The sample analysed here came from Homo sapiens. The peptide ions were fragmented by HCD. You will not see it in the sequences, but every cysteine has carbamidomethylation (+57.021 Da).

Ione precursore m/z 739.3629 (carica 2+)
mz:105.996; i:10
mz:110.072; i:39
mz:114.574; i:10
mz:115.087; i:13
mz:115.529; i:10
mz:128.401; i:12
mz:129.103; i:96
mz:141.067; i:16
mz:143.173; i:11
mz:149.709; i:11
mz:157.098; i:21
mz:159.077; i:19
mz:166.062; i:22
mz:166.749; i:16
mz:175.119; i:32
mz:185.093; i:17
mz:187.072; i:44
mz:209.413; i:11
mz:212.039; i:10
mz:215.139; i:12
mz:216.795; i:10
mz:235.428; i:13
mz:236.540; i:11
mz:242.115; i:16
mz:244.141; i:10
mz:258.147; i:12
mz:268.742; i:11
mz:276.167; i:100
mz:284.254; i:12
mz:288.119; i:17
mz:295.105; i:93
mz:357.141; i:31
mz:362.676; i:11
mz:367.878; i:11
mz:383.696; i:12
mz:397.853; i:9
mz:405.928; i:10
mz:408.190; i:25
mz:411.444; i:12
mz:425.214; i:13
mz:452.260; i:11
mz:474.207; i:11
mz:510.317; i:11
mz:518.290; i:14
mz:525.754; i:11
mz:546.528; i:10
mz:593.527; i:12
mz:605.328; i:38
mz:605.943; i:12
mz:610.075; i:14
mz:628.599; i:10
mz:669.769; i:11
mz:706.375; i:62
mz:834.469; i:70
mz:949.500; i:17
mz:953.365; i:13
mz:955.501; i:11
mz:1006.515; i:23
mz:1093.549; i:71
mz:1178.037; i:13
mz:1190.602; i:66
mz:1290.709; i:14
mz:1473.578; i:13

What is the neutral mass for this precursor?
By the relation M = (m/z − 1.00728) × 2, M is 1476.711 Da.

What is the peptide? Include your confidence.
ADTPSGDKTSLETR
Probability correct: 0.99

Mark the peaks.
175.119 = y1 +R | 276.167 = y2 +T | 518.290 = y4 +LE | 605.328 = y5 +S | 706.375 = y6 +T | 834.469 = y7 +K | 949.500 = y8 +D | 1006.515 = y9 +G | 1093.549 = y10 +S | 1190.602 = y11 +P | 187.072 = b2 +AD | 288.119 = b3 +T | 159.077 = a2 | 157.098 = int PS-CO | 185.093 = int PS | 242.115 = int PSG | 357.141 = int PSGD

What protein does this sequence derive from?
Annexin A6 (ANXA6, P08133), residues 533 to 546.

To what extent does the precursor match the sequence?
theoretical_mz=739.3601; error=+3.8 ppm.

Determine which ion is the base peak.
m/z 276.167: y2, the last 2 residues (TR), charge 1+.

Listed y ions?
y1, y2, y4, y5, y6, y7, y8, y9, y10 and y11.